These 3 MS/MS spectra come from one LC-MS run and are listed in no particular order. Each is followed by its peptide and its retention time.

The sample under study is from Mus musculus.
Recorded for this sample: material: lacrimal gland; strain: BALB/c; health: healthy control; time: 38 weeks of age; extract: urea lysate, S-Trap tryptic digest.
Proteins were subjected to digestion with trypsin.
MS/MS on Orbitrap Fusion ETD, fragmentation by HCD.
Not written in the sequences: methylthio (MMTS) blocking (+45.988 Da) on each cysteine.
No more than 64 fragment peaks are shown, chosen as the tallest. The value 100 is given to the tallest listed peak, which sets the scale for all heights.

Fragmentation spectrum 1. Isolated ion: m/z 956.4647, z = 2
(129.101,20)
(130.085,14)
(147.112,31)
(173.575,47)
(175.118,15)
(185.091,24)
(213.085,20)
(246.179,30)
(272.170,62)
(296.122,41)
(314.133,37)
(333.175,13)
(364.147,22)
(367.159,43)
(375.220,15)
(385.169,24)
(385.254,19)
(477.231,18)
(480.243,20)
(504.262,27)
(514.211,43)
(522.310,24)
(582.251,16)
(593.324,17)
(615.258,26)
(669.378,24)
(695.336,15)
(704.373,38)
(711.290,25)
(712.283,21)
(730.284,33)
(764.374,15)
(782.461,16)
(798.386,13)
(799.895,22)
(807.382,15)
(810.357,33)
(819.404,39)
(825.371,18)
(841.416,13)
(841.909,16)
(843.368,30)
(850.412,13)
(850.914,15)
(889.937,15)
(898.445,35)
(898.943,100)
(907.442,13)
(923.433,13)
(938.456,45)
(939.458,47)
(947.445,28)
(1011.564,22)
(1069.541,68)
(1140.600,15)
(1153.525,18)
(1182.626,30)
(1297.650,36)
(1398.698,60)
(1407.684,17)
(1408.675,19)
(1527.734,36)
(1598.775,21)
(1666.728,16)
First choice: DPTAETDIIHDTVEEVK
Confidence: 99%
Peak annotations: y1-H2O at 129.101; y1-NH3 at 130.085; y1 at 147.112; a2 at 185.091; b2 at 213.085; y2 at 246.179; b3-H2O at 296.122; b3 at 314.133; b4-H2O at 367.159; y3 at 375.220; b4 at 385.169; y4 at 504.262; b5 at 514.211; b6 at 615.258; y6 at 704.373; b7 at 730.284; y13++ at 764.374; y14++ at 799.895; y7 at 819.404; y15-H2O++ at 841.416; y15-NH3++ at 841.909; b8 at 843.368; y15++ at 850.412; y15++ iso1 at 850.914; y16-H2O++ at 889.937; y16++ at 898.943; p-H2O++ at 947.445; y9 at 1069.541; y10 at 1182.626; y11 at 1297.650; y12 at 1398.698; y13 at 1527.734; y14 at 1598.775; b15 at 1666.728
RT: 63.9 min

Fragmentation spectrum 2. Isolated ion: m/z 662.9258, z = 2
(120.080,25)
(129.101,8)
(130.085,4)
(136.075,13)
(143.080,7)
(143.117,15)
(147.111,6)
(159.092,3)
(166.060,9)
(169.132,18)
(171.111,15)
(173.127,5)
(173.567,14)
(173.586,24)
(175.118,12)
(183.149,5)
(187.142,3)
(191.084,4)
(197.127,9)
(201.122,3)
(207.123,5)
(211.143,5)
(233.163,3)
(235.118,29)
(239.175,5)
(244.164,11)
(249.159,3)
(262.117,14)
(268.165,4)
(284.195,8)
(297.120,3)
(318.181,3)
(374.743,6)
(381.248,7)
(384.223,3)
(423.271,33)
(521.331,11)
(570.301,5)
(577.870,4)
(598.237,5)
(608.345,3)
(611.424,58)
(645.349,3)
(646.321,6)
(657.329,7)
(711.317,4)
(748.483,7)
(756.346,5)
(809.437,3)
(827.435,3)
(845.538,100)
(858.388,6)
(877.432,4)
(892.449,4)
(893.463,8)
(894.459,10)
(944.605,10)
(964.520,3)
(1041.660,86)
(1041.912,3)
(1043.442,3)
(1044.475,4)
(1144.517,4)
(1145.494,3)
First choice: GLLPVPHPILIR
Confidence: 99%
Peak annotations: a2 at 143.117; int PV-CO at 169.132; b2 at 171.111; y1 at 175.118; int LP-CO at 183.149; int PV at 197.127; int PH-CO at 207.123; int LP at 211.143; int PH at 235.118; b3 at 284.195; y6++ at 374.743; b4 at 381.248; y7++ at 423.271; y9++ at 521.331; y10++ at 577.870; y5 at 611.424; y6 at 748.483; y7 at 845.538; y8 at 944.605; y9 at 1041.660
RT: 71.3 min

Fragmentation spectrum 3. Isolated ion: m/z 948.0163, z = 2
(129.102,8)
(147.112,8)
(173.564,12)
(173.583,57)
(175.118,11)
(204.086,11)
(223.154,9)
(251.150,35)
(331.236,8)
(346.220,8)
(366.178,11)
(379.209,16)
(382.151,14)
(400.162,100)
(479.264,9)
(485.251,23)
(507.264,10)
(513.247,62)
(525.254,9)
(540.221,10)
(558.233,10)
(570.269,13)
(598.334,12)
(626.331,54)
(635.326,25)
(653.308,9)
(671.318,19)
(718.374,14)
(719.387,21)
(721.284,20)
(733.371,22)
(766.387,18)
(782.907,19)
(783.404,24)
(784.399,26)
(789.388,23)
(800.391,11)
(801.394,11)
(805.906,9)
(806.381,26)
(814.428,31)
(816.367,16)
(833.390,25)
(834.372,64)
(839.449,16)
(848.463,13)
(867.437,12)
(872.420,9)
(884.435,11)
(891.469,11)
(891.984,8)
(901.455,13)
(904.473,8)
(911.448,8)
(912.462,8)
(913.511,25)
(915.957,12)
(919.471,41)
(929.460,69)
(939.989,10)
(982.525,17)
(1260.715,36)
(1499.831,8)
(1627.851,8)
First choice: LHQQQPLHPEWAVLAK
Confidence: 99%
Peak annotations: y1-H2O at 129.102; y1 at 147.112; a2 at 223.154; b2 at 251.150; y3 at 331.236; b3 at 379.209; b4 at 507.264; b5 at 635.326; b12++ at 733.371; b13++ at 782.907; b13++ iso1 at 783.404; y14-NH3++ at 814.428; b14++ at 839.449; y15++ at 891.469; y8 at 913.511; b8 at 982.525; y11 at 1260.715; y14-NH3 at 1627.851
RT: 43.4 min